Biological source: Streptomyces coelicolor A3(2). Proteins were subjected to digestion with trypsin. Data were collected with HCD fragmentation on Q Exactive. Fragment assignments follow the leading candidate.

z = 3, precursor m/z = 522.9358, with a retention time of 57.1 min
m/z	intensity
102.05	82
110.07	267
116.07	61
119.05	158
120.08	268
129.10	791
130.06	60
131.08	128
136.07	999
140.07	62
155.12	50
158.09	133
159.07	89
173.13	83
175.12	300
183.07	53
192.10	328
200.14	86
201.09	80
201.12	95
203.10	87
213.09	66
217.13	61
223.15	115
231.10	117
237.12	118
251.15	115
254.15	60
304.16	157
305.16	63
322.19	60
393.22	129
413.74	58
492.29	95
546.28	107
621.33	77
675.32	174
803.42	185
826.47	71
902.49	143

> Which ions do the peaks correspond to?
175.12 y1
304.16 y2
546.28 y4
675.32 y5
803.42 y6
902.49 y7
158.09 y1-NH3
237.12 a2
102.05 imm. E
136.07 imm. Y

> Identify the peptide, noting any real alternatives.
YTEASLVKELEER
How sure: almost certain, 99%
Lower-ranked matches: none close